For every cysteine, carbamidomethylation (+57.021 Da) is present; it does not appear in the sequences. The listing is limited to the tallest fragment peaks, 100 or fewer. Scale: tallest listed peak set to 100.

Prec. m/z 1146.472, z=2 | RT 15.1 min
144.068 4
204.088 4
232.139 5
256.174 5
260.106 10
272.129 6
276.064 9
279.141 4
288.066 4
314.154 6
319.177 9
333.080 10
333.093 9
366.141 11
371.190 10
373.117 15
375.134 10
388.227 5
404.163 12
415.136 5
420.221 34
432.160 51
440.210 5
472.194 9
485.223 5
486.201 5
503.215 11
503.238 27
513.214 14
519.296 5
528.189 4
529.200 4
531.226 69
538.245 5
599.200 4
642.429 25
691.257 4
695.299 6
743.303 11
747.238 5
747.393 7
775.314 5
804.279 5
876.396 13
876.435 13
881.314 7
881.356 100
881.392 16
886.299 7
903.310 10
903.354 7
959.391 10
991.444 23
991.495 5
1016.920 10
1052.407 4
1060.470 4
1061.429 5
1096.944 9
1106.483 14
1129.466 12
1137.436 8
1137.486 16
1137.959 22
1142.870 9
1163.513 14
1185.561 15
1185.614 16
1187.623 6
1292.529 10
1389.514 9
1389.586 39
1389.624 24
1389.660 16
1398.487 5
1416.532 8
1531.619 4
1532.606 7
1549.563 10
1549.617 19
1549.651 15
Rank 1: VCDGVPDCPEGDDENNVTSGR, 99%
PTMs: only the fixed ones | Matched intensity: 56% | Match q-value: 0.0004 | Observed mass: 2290.929 Da | Residues the ladder does not order: P6-D7, E14-N16, G20-R21
Peaks accounted for: y2+ 232.14, b2+ 260.11, internal-CD 276.06, y3+ 319.18, internal-PDC 373.12, b3+ 375.13, a4+ 404.16, y4+ 420.22, b4+ 432.16, b5-H2O+ 513.21, y5+ 519.30, b5+ 531.23, y13++ 695.30, b7+ 743.30, y14++ 775.31, y16++ 881.36, y18++ 959.39, y9+ 991.44, y19++ 1016.92, y20++ 1096.94, y10+ 1106.48, prec-H2O++ 1137.44, prec-NH3++ 1137.96, y11+ 1163.51, y12+ 1292.53, y13+ 1389.59, b13-H2O+ 1398.49, b13+ 1416.53, y14-H2O+ 1531.62, y14-NH3+ 1532.61, y14+ 1549.62

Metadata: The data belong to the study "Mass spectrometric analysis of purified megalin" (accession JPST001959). Organism of origin: Rattus rattus. Megalin was purified from rat tissue and analysed by mass spectrometry to identify co-purified proteins that may be endogenous ligands. The study consists of a single run of the purified megalin preparation. Sample conditions: extract: purified megalin with co-purified proteins. Digestion enzyme: trypsin. The peptides were measured on TripleTOF 5600.